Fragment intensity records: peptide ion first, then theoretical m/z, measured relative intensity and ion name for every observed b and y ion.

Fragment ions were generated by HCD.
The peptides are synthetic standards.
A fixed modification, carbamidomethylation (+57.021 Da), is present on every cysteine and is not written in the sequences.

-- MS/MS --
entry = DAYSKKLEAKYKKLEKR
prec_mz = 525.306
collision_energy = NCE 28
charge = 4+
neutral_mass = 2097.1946
#peak_mz;Relative [%];Annotation
175.119;7;y1
187.071;18;b2
273.174;3;y4(2+)
303.214;10;y2
337.221;7;y5(2+)
350.135;3;b3
364.901;1;y8(3+)
388.580;21;y9(3+)
401.269;2;y6(2+)
403.724;1;b7(2+)
432.257;6;y3
437.167;1;b4
468.245;2;b8(2+)
469.289;6;y11(3+)
475.929;3;b12(3+)
482.801;9;y7(2+)
511.987;5;y12(3+)
518.628;16;b13(3+)
545.341;13;y4
546.848;5;y8(2+)
554.686;11;y13(3+)
556.322;6;b14(3+)
567.811;3;b10(2+)
582.367;12;y9(2+)
583.696;59;y14(3+)
599.337;8;b15(3+)
638.051;100;y15(3+)
642.035;6;b16(3+)
646.888;8;y10(2+)
649.343;2;b11(2+)
661.730;6;y16(3+)
673.436;4;y5
693.357;2;b6
703.430;7;y11(2+)
713.390;4;b12(2+)
767.477;6;y12(2+)
801.531;1;y6
806.441;1;b7
935.483;3;b8

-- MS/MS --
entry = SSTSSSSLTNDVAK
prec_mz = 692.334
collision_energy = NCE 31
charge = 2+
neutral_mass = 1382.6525
#peak_mz;Relative [%];Annotation
147.113;90;y1
175.071;51;b2
218.150;52;y2
317.218;26;y3
432.245;25;y4
546.288;31;y5
605.302;22;y12(2+)
647.336;99;y6
760.420;54;y7
847.452;71;y8
934.484;100;y9
1021.516;100;y10
1108.548;82;y11
1209.596;27;y12

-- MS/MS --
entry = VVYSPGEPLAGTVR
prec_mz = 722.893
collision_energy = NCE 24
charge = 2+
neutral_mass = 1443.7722
#peak_mz;Relative [%];Annotation
175.119;2;y1
199.144;34;b2
274.187;1;y2
357.219;1;y7(2+)
362.207;20;b3
375.235;1;y3
432.257;5;y4
449.239;22;b4
498.777;87;y10(2+)
503.294;4;y5
542.293;33;y11(2+)
546.292;1;b5
603.314;1;b6
616.378;1;y6
623.825;19;y12(2+)
673.359;2;y13(2+)
713.430;45;y7
732.356;8;b7
842.473;3;y8
899.495;10;y9
996.547;100;y10
1013.530;1;b10
1070.552;1;b11
1083.579;29;y11
1246.643;24;y12

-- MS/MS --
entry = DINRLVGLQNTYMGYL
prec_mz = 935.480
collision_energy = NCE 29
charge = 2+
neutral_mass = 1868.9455
#peak_mz;Relative [%];Annotation
132.102;22;y1
229.118;20;b2
295.165;32;y2
483.227;19;y4
612.346;18;b5
612.838;48;b11(2+)
711.415;100;b6
768.436;15;b7
869.933;32;b15(2+)
881.520;79;b8
1009.579;51;b9
1123.622;14;b10
1224.670;31;b11
1387.733;27;b12

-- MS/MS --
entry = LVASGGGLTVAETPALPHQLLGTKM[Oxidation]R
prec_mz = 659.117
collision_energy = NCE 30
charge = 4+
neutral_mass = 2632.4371
#peak_mz;Relative [%];Annotation
175.119;4;y1
213.160;61;b2
284.197;12;b3
322.154;2;y2
361.205;1;y6(2+)
371.229;4;b4
399.557;1;y10(3+)
428.250;6;b5
450.249;2;y3
481.776;1;y8(2+)
485.272;3;b6
493.282;31;y13(3+)
526.964;7;y14(3+)
542.293;6;b7
550.306;7;y9(2+)
551.297;4;y4
598.832;53;y10(2+)
608.318;10;y5
655.374;18;y11(2+)
655.377;18;b8
660.363;1;y18(3+)
690.893;8;y12(2+)
721.403;6;y6
739.419;100;y13(2+)
756.425;11;b9
789.943;27;y14(2+)
807.769;2;y24(3+)
834.487;4;y7
836.457;2;b18(2+)
854.464;21;y15(2+)
889.983;38;y16(2+)
926.531;3;b11
939.517;11;y17(2+)
962.545;3;y8
990.041;12;y18(2+)
1046.583;1;y19(2+)
1055.573;3;b12
1099.604;1;y9
1196.657;16;y10
1477.831;2;y13

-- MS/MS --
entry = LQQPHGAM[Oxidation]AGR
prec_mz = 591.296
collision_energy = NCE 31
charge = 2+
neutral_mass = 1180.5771
#peak_mz;Relative [%];Annotation
175.119;4;y1
242.150;69;b2
358.169;22;y7(2+)
370.208;21;b3
406.695;24;y8(2+)
450.213;5;y4
470.725;7;y9(2+)
534.754;4;y10(2+)
578.271;20;y6
715.330;14;y7
812.383;100;y8
940.442;27;y9

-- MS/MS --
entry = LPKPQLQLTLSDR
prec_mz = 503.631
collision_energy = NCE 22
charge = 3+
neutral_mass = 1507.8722
#peak_mz;Relative [%];Annotation
175.119;6;y1
211.144;5;b2
245.635;2;y4(2+)
290.146;3;y2
296.158;8;y5(2+)
339.221;5;b6(2+)
352.701;6;y6(2+)
377.178;22;y3
403.250;26;b7(2+)
416.730;3;y7(2+)
459.792;28;b8(2+)
473.272;3;y8(2+)
490.262;37;y4
510.316;15;b9(2+)
564.350;6;b5
566.858;4;b10(2+)
585.828;10;y10(2+)
591.310;61;y5
649.875;24;y11(2+)
667.888;2;b12(2+)
677.434;9;b6
698.401;100;y12(2+)
704.394;44;y6
805.493;14;b7
832.452;6;y7
918.577;6;b8
945.536;1;y8
1019.625;2;b9
1170.648;3;y10

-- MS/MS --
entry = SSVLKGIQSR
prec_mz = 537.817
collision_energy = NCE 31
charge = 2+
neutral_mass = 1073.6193
#peak_mz;Relative [%];Annotation
175.071;6;b2
175.119;3;y1
262.151;3;y2
274.140;29;b3
344.709;14;y6(2+)
387.224;8;b4
390.210;6;y3
401.251;17;y7(2+)
450.785;13;y8(2+)
494.301;8;y9(2+)
503.294;7;y4
515.319;1;b5
560.315;100;y5
572.340;2;b6
685.424;2;b7
688.410;59;y6
801.494;33;y7
813.483;1;b8
900.562;5;y8
987.595;1;y9

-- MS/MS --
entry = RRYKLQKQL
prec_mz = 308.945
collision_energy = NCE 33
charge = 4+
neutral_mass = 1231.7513
#peak_mz;Relative [%];Annotation
132.102;25;y1
157.108;32;b2(2+)
202.127;5;b4(3+)
238.640;26;b3(2+)
239.822;5;b5(3+)
260.160;3;y2
282.508;2;b6(3+)
302.688;100;b4(2+)
313.210;8;b2
325.207;18;b7(3+)
359.230;29;b5(2+)
367.893;7;b8(3+)
388.255;4;y3
423.259;82;b6(2+)
476.273;29;b3
487.306;43;b7(2+)
604.368;6;b4
717.452;8;b5
845.510;4;b6